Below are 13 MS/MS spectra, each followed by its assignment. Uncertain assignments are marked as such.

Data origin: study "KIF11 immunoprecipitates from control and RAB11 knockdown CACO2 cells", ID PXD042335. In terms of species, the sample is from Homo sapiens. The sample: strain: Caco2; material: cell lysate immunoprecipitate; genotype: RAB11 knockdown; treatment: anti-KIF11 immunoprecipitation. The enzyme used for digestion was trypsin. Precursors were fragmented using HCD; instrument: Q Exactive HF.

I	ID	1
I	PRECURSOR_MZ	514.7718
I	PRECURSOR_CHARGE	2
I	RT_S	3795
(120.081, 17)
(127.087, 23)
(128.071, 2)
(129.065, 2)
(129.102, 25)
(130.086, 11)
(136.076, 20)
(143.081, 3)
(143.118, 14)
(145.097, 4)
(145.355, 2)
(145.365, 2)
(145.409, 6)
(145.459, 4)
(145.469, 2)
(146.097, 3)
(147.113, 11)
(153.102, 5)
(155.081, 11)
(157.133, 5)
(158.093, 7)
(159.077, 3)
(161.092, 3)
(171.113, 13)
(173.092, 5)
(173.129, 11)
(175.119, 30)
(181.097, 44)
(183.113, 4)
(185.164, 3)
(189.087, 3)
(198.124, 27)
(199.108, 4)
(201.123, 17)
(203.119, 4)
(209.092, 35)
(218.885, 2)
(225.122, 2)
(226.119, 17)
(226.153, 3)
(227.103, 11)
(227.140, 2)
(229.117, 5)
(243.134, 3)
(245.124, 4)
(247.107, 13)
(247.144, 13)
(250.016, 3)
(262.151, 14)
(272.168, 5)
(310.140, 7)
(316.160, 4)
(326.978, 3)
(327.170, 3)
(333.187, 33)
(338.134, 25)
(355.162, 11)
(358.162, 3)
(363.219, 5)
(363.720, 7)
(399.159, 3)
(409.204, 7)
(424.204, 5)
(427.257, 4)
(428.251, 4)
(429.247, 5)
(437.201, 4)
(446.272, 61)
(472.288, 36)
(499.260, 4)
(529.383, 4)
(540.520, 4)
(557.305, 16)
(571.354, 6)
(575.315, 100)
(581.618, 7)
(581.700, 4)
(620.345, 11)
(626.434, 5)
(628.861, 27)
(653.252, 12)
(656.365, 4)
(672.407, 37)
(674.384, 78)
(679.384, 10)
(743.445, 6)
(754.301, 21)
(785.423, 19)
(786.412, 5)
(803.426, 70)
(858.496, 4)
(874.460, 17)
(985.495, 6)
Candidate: [Delta:H(2)C(2)]-QAEVELASR
Probability: 0.90
Theoretical neutral mass: 1027.5298 Da; Precursor mass error: -0.8 ppm
What each peak is:
175.119  y1 +R
262.151  y2 +S
333.187  y3 +A
446.272  y4 +L
575.315  y5 +E
674.384  y6 +V
803.426  y7 +E
874.460  y8 +A
155.081  b1 +[Delta:H(2)C(2)]-Q
226.119  b2 +A
355.162  b3 +E
158.093  y1-NH3
245.124  y2-NH3
316.160  y3-NH3
429.247  y4-NH3
557.305  y5-H2O
785.423  y7-H2O
209.092  b2-NH3
338.134  b3-NH3
437.201  b4-NH3
127.087  a1
198.124  a2
327.170  a3
159.077  AS internal
201.123  EV-CO internal
225.122  EL-H2O internal
229.117  EV internal
243.134  EL internal
358.162  EVE internal

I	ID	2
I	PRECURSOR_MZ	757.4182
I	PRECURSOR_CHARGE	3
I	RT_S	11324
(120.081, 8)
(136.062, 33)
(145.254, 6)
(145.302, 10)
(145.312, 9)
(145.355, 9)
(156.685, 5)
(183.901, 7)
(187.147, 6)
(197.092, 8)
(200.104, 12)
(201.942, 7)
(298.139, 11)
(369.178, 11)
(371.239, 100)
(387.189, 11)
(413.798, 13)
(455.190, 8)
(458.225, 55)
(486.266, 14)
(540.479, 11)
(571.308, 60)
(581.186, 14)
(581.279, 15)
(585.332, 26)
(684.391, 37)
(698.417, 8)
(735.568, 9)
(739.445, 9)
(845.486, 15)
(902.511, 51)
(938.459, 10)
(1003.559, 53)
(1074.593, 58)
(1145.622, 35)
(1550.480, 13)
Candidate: [Acetyl]-ATTAALLLEAQAATGFLVDPVR
Probability: 0.90
Theoretical neutral mass: 2269.2318 Da; Precursor mass error: +0.4 ppm
What each peak is:
371.239  y3 +PVR
486.266  y4 +D
585.332  y5 +V
698.417  y6 +L
845.486  y7 +F
902.511  y8 +G
1003.559  y9 +T
1074.593  y10 +A
1145.622  y11 +A
387.189  b4
458.225  b5 +A
571.308  b6 +L
684.391  b7 +L
197.092  b2-H2O
298.139  b3-H2O
369.178  b4-H2O
200.104  AQ internal
120.081  immonium F

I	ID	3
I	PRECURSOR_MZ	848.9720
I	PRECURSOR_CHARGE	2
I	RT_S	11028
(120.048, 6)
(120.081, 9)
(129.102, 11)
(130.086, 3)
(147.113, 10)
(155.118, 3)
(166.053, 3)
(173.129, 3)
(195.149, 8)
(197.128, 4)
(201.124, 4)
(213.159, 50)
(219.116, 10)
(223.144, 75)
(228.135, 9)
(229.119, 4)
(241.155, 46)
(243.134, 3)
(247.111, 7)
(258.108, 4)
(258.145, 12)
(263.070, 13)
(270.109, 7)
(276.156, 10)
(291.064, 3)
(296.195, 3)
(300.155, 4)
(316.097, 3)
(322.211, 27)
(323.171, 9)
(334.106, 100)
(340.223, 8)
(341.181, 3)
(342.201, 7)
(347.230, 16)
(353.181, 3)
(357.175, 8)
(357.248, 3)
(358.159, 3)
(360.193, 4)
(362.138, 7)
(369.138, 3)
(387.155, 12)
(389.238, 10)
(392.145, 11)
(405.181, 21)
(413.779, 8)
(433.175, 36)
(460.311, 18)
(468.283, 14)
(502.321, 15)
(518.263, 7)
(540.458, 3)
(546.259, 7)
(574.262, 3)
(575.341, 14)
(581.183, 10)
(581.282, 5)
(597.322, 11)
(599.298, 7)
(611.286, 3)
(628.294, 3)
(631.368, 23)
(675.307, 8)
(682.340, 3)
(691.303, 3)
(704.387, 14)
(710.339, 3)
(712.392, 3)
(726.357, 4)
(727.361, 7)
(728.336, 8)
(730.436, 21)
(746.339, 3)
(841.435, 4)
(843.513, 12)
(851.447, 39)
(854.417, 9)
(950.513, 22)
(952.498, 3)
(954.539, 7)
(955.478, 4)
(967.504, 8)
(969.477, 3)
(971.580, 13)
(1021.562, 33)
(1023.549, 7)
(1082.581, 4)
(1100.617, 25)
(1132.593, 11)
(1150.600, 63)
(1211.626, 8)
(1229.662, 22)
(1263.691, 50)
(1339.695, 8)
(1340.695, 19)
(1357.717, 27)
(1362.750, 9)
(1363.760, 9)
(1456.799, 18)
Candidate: [Delta:H(2)C(2)]-LTVQEEQIVELIEK
Probability: 0.90
Theoretical neutral mass: 1695.9295 Da; Precursor mass error: -0.0 ppm
What each peak is:
147.113  y1 +K
276.156  y2 +E
389.238  y3 +I
502.321  y4 +L
631.368  y5 +E
730.436  y6 +V
843.513  y7 +I
971.580  y8 +Q
1100.617  y9 +E
1229.662  y10 +E
1357.717  y11 +Q
1456.799  y12 +V
241.155  b2 +[Delta:H(2)C(2)]-LT
340.223  b3 +V
468.283  b4 +Q
597.322  b5 +E
726.357  b6 +E
854.417  b7 +Q
967.504  b8 +I
129.102  y1-H2O
130.086  y1-NH3
258.145  y2-H2O
954.539  y8-NH3
1339.695  y11-H2O
1340.695  y11-NH3
223.144  b2-H2O
322.211  b3-H2O
213.159  a2
342.201  IVE internal
357.175  VQE internal

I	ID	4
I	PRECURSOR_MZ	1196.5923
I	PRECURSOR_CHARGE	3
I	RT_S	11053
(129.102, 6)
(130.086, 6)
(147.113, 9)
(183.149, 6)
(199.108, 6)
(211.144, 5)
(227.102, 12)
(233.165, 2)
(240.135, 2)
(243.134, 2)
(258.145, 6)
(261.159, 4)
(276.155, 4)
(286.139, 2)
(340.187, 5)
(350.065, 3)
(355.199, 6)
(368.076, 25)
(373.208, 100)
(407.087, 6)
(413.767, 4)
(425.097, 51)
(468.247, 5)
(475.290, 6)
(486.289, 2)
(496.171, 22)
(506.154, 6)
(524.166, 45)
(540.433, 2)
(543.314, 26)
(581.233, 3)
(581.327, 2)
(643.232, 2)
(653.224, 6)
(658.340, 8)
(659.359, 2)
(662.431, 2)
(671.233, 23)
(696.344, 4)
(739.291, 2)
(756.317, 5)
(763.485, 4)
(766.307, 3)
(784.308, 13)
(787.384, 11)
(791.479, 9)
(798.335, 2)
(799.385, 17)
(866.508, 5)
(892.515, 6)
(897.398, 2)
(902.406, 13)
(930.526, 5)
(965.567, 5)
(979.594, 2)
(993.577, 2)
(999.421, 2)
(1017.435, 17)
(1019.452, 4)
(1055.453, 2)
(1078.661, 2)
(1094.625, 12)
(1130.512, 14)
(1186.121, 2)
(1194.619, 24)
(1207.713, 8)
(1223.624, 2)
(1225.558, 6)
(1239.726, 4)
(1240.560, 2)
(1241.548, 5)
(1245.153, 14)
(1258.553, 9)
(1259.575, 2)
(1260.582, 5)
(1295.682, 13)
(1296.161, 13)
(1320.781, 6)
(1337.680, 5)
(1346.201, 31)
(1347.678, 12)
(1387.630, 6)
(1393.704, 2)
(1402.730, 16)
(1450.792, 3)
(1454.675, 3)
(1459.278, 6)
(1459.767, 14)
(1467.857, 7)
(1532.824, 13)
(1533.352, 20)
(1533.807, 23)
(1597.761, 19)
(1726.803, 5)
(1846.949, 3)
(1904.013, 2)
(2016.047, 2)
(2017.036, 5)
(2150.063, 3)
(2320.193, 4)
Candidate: C[Trioxidation]SEGVFLLTTTPRPVIVEPLEQLDDEDGLPEK
Probability: 0.85
Theoretical neutral mass: 3586.7600 Da; Precursor mass error: -1.4 ppm
What each peak is:
147.113  y1 +K
276.155  y2 +E
373.208  y3 +P
486.289  y4 +L
543.314  y5 +G
658.340  y6 +D
787.384  y7 +E
902.406  y8 +D
1017.435  y9 +D
1130.512  y10 +L
1387.630  y12 +EQ
1597.761  y14 +PL
799.385  y14^2
1726.803  y15 +E
1194.619  y21^2
1245.153  y22^2 +T
1346.201  y24^2 +TT
1402.730  y25^2 +L
1459.278  y26^2 +L
1532.824  y27^2 +F
368.076  b3 +C[Trioxidation]SE
425.097  b4 +G
524.166  b5 +V
671.233  b6 +F
897.398  b8 +LL
129.102  y1-H2O
130.086  y1-NH3
258.145  y2-H2O
355.199  y3-H2O
999.421  y9-H2O
1240.560  y11-H2O
1241.548  y11-NH3
1337.680  y24-NH3^2
350.065  b3-H2O
407.087  b4-H2O
506.154  b5-H2O
653.224  b6-H2O
766.307  b7-H2O
496.171  a5
183.149  PL-CO internal
199.108  TP internal
211.144  PL internal
227.102  EP internal
233.165  FL-CO internal
243.134  LE internal
261.159  FL internal
286.139  EGV internal
340.187  EPL internal
468.247  PLEQ internal
475.290  FLLT internal
581.327  PLEQL internal
662.431  PRPVIV internal

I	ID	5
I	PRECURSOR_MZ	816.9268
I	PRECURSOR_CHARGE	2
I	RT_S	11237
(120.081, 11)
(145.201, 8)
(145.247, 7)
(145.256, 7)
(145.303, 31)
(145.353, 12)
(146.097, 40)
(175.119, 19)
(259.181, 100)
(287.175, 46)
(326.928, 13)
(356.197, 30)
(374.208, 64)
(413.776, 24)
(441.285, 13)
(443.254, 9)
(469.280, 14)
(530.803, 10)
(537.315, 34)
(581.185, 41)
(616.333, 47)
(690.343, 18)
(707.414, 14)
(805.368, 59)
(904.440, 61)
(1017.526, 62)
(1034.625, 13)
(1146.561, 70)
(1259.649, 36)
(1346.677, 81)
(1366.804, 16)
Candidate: [Delta:H(2)C(2)]-LFSLELVDESGEIR
Probability: 0.85
Theoretical neutral mass: 1631.8407 Da; Precursor mass error: -1.0 ppm
What each peak is:
175.119  y1 +R
690.343  y6
805.368  y7 +D
904.440  y8 +V
1017.526  y9 +L
1146.561  y10 +E
1259.649  y11 +L
1346.677  y12 +S
287.175  b2 +[Delta:H(2)C(2)]-LF
374.208  b3 +S
616.333  b5 +LE
356.197  b3-H2O
469.280  b4-H2O
259.181  a2
120.081  immonium F

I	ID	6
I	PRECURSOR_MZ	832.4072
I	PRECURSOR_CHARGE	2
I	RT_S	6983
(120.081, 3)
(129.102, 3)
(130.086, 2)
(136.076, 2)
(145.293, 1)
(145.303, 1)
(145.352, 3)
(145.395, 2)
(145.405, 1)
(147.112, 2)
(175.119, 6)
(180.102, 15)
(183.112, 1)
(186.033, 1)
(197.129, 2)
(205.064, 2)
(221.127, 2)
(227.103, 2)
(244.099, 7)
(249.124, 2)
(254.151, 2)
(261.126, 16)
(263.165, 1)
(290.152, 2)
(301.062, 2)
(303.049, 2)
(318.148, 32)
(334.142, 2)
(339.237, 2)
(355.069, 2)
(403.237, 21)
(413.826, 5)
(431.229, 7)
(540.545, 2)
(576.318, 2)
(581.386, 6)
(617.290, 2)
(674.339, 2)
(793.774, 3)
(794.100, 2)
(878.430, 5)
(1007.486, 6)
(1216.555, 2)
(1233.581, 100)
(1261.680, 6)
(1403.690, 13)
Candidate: IM[Oxidation]GIPEEEQM[Dioxidation]GLLR
Probability: 0.40
What each peak is:
175.119  y1 +R
878.430  y7
1007.486  y8 +E
1233.581  y10 +PE
617.290  y10^2
1403.690  y12 +GI
261.126  b2 +IM[Oxidation]
318.148  b3 +G
431.229  b4 +I
1216.555  y10-NH3
197.129  b2-CH4SO
254.151  b3-CH4SO
290.152  a3
403.237  a4
205.064  M[Oxidation]G internal
227.103  PE internal
334.142  M[Dioxidation]GL internal

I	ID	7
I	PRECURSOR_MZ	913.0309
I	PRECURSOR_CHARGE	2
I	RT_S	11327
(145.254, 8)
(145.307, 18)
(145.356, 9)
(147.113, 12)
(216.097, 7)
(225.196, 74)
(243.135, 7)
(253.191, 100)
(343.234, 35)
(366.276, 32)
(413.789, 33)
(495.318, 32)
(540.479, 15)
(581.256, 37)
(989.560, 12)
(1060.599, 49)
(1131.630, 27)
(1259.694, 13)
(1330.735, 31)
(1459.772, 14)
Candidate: [Delta:H(2)C(2)]-LLLEAQAATGFLLDPVK
Probability: 0.80
What each peak is:
147.113  y1 +K
343.234  y3 +PV
989.560  y9
1060.599  y10 +A
1131.630  y11 +A
1259.694  y12 +Q
1330.735  y13 +A
1459.772  y14 +E
253.191  b2 +[Delta:H(2)C(2)]-LL
366.276  b3 +L
495.318  b4 +E
225.196  a2
243.135  LE internal

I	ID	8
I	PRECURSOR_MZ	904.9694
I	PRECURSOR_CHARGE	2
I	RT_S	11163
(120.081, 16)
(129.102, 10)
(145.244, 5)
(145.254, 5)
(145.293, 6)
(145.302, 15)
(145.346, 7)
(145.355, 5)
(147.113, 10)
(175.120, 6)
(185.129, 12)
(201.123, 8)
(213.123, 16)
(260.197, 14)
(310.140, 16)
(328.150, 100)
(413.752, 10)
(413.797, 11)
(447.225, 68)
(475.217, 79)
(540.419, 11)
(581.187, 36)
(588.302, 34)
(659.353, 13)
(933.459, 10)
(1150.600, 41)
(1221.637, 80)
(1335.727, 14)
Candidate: [Delta:H(2)C(2)]-VSDFLAEEEINYILK
Probability: 0.85
Theoretical neutral mass: 1807.9244 Da; Precursor mass error: -0.1 ppm
What each peak is:
147.113  y1 +K
260.197  y2 +L
1150.600  y9
1221.637  y10 +A
213.123  b2 +[Delta:H(2)C(2)]-VS
328.150  b3 +D
475.217  b4 +F
588.302  b5 +L
129.102  y1-H2O
659.353  y11-NH3^2
310.140  b3-H2O
185.129  a2
447.225  a4
120.081  immonium F

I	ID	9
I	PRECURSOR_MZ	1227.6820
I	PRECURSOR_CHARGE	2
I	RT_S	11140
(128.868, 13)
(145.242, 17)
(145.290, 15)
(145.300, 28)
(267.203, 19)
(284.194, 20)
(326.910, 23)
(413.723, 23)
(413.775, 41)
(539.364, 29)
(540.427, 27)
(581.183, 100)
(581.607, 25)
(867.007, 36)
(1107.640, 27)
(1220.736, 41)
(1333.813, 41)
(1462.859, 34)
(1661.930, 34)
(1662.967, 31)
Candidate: IGLVRPGTALELLEAQAATGFIVD
Probability: 0.90
Theoretical neutral mass: 2453.3530 Da; Precursor mass error: -1.4 ppm; Peptide ends: one end was not made by the enzyme
What each peak is:
284.194  b3 +IGL
539.364  b5 +VR
1107.640  b11
1220.736  b12 +L
1333.813  b13 +L
1462.859  b14 +E
1661.930  b16 +AQ
867.007  b17^2 +A

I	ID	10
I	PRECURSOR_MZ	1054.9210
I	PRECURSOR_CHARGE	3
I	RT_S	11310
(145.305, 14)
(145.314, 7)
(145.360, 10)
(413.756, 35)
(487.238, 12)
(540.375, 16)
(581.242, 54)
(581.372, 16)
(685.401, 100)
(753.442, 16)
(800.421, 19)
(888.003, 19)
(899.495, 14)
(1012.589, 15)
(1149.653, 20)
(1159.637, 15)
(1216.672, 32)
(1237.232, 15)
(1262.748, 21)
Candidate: [Acetyl]-IGLVRPGTALELLEAQAATGFIVDPVSNLR
Probability: 0.30
What each peak is:
685.401  y6
800.421  y7 +D
899.495  y8 +V
1012.589  y9 +I
1159.637  y10 +F
1216.672  y11 +G
581.372  b5
1149.653  b11
1262.748  b12 +L
888.003  b17^2

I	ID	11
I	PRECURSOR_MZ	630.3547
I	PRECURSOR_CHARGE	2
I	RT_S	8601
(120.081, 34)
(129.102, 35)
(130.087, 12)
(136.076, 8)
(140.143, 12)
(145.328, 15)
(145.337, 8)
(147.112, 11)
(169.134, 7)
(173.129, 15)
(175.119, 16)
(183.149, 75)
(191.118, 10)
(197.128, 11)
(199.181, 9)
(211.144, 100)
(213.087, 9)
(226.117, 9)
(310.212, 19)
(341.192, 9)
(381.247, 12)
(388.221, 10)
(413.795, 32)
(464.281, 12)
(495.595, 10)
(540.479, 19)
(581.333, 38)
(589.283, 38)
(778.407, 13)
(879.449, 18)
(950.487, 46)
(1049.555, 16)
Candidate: [Delta:H(2)C(2)]-LAVATFAGIENK
Probability: 0.35
What each peak is:
147.112  y1 +K
778.407  y7
879.449  y8 +T
950.487  y9 +A
1049.555  y10 +V
211.144  b2 +[Delta:H(2)C(2)]-LA
310.212  b3 +V
381.247  b4 +A
129.102  y1-H2O
130.087  y1-NH3
464.281  b5-H2O
183.149  a2
120.081  immonium F

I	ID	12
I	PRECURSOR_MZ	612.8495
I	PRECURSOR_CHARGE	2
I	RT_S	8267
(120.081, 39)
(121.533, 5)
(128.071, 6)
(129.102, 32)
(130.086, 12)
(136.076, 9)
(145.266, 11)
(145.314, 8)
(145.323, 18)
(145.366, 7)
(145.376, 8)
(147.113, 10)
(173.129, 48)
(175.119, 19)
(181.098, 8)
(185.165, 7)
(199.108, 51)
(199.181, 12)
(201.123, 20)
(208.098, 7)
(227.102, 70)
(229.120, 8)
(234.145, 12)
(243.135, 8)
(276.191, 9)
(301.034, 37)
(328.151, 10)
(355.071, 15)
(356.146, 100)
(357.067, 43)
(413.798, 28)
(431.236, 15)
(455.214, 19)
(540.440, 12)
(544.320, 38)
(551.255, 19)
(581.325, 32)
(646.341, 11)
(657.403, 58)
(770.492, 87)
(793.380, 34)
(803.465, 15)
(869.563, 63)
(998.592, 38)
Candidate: [Delta:H(2)C(2)]-EAEVLLLQQR
Probability: 0.90
Theoretical neutral mass: 1223.6874 Da; Precursor mass error: -2.4 ppm
What each peak is:
175.119  y1 +R
431.236  y3 +QQ
544.320  y4 +L
657.403  y5 +L
770.492  y6 +L
869.563  y7 +V
998.592  y8 +E
227.102  b2 +[Delta:H(2)C(2)]-EA
356.146  b3 +E
455.214  b4 +V
128.071  a1
199.108  a2
328.151  a3
201.123  EV-CO internal
229.120  EV internal

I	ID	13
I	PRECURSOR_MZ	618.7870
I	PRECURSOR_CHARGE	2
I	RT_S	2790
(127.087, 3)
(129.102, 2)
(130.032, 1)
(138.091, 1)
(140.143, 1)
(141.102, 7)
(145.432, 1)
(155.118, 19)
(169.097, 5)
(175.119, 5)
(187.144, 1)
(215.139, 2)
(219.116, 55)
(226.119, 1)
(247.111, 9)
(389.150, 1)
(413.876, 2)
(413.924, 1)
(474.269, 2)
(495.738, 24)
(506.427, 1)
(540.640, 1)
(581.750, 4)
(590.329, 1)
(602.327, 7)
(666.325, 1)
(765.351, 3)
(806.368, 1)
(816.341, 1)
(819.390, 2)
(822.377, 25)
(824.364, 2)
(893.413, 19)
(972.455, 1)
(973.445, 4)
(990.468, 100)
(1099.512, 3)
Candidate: M[Oxidation]VPAGM[Dioxidation]GAGLER
Probability: 0.90
Theoretical neutral mass: 1235.5638 Da; Precursor mass error: -3.6 ppm
What each peak is:
175.119  y1 +R
474.269  y4 +GLE
602.327  y6 +GA
765.351  y7 +M[Dioxidation]
822.377  y8 +G
893.413  y9 +A
990.468  y10 +P
495.738  y10^2
247.111  b2 +M[Oxidation]V
972.455  y10-H2O
973.445  y10-NH3
219.116  a2
141.102  PA-CO internal
169.097  PA internal
226.119  PAG internal
389.150  PAGM[Dioxidation] internal